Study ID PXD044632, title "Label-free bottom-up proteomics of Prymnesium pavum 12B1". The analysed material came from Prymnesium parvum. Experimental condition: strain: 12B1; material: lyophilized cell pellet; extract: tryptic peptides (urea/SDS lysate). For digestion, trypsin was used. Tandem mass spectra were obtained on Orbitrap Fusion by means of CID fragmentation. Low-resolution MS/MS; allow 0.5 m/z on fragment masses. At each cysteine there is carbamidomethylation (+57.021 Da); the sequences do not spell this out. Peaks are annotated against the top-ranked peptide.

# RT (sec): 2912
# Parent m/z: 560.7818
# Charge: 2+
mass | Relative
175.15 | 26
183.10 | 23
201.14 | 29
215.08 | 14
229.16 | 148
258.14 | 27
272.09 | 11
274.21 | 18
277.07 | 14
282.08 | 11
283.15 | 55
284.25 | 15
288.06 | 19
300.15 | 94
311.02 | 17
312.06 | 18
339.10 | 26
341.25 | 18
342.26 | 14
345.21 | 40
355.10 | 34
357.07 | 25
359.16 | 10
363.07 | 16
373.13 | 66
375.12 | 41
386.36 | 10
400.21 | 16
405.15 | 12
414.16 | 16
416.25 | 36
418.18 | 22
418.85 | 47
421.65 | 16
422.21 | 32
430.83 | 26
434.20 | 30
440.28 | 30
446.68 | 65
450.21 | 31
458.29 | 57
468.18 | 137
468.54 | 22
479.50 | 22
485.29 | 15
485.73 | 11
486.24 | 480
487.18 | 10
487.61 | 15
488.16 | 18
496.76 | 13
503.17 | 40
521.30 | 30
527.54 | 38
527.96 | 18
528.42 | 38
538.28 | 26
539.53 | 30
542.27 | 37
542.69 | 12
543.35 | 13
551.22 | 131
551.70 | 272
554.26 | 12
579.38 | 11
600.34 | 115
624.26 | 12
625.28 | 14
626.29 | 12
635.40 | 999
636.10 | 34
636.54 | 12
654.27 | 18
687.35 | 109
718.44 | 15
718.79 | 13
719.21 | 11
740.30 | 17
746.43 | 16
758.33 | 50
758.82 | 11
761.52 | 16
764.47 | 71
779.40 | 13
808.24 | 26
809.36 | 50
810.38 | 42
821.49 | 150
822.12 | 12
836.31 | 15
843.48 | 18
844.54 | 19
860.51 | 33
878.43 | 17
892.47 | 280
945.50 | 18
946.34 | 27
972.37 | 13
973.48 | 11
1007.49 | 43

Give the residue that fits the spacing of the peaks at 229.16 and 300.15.
A difference of 70.99 is observed; it matches alanine (A), residue mass 71.04.

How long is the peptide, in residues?
10 residues.

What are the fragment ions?
- 175.15: y1
- 375.12: y3
- 538.28: y4
- 635.40: y5
- 764.47: y6
- 821.49: y7
- 892.47: y8
- 1007.49: y9
- 229.16: b2
- 300.15: b3
- 486.24: b5
- 946.34: b9
- 521.30: y4-NH3
- 339.10: b4-H2O
- 468.18: b5-H2O
- 201.14: a2
- 458.29: a5
- 551.70: prec-H2O 2+
- 487.18: b5 isotope

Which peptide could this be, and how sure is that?
LDAGEPYTVR
Confidence: secure, 99%

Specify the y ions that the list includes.
y1, y3, y4, y5, y6, y7, y8 and y9.

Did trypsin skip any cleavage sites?
There are none.